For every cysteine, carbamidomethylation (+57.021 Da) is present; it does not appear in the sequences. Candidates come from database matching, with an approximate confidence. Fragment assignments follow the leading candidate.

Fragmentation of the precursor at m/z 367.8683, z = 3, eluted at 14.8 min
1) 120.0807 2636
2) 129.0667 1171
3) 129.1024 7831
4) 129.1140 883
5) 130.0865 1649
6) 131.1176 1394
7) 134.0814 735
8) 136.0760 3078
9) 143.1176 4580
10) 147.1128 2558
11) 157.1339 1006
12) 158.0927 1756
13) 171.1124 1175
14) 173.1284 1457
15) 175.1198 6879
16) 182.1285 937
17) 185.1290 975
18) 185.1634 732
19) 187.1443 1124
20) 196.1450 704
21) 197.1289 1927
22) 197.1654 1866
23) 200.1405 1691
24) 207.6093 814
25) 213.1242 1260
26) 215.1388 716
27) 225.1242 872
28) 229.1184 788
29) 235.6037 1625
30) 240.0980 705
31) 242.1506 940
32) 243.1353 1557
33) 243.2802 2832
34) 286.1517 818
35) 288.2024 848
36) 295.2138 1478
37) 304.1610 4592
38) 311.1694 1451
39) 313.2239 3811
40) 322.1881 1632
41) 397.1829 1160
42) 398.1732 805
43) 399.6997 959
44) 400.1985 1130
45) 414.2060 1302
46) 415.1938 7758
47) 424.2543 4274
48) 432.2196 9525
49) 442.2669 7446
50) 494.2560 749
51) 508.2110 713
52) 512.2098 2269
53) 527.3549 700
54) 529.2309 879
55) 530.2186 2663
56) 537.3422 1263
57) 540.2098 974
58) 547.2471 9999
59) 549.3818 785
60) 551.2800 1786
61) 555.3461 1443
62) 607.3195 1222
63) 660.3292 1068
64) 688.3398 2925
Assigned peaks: 129.1140: immonium R, 157.1339: internal AL-CO, 158.0927: y1-NH3, 175.1198: y1, 182.1285: b2-H2O, 185.1290: internal AL, 200.1405: b2, 207.6093: y3-H2O(2+), 213.1242: b4-NH3(2+), 215.1388: internal LE-CO, 225.1242: internal LE-H2O, 229.1184: internal LD, 243.1353: internal LE, 286.1517: y2-H2O, 295.2138: b3-H2O, 304.1610: y2, 313.2239: b3, 414.2060: y3-H2O, 415.1938: y3-NH3, 424.2543: b4-H2O, 432.2196: y3, 442.2669: b4, 527.3549: a5, 529.2309: y4-H2O, 530.2186: y4-NH3, 537.3422: b5-H2O, 547.2471: y4, 555.3461: b5, 660.3292: y5
Assignment: KALELDQER
Match confidence: confident
Modified residues: none
Monoisotopic mass: 1100.5826 Da
Error: +0.4 ppm
Bonds covered: 7 of 8
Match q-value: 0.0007
From protein: Radixin (RDX, P35241)
Residues: 371-379
Species: Homo sapiens
Measured neutral mass: 1100.583 Da
Residues whose order the peaks leave open: K1-A2

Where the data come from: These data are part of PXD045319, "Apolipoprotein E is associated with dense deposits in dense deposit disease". Derived from Homo sapiens. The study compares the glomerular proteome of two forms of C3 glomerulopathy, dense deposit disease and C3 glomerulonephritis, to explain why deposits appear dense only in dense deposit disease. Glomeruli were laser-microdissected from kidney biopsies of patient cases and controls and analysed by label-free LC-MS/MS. Experimental condition: material: laser-microdissected glomeruli (FFPE kidney biopsy). The digest was prepared with trypsin.